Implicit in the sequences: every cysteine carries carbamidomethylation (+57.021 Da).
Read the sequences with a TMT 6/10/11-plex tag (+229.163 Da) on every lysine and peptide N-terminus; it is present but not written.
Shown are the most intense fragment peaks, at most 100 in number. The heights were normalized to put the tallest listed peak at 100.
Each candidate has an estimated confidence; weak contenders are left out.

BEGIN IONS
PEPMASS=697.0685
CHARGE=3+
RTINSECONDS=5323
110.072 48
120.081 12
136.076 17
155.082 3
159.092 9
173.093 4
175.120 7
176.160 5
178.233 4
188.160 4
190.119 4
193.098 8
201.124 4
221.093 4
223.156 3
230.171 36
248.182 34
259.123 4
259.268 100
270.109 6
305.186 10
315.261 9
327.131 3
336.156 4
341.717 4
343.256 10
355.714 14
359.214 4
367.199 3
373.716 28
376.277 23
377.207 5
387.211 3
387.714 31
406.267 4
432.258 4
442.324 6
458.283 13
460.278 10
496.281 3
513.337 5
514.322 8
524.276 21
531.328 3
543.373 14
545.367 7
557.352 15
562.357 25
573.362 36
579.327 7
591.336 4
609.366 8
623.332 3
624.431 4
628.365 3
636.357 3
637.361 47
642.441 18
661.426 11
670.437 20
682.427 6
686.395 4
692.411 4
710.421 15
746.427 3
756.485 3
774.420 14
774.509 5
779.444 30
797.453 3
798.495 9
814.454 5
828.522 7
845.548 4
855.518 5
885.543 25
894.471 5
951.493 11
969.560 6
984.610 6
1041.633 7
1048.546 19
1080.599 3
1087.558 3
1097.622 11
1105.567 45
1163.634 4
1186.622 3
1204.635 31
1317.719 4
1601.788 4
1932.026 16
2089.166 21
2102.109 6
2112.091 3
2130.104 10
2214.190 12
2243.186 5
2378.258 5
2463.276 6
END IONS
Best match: IDVIQGNQM[Oxidation]ALVWK [0.99]
Calculated mass: 2088.1807 Da | Bonds covered: 13 of 13 | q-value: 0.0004
Annotation: 159.092 imm W, 230.171 tag ion, 315.261 a1, 343.256 b1, 376.277 y1, 458.283 b2, 557.352 b3, 562.357 y2, 642.441 a4, 661.426 y3, 670.437 b4, 774.509 y4, 798.495 b5, 828.522 y5-NH3, 845.548 y5, 855.518 b6, 969.560 b7, 1080.599 b8-NH3, 1097.622 b8

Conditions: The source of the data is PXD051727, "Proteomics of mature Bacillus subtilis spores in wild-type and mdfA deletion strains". The analysed material came from Bacillus subtilis PY79. The sample: strain: PY79; material: mature spores; extract: high pH reversed-phase peptide fraction; fraction: 7. Digest: trypsin. The mass spectrometer used for acquisition was Orbitrap Fusion.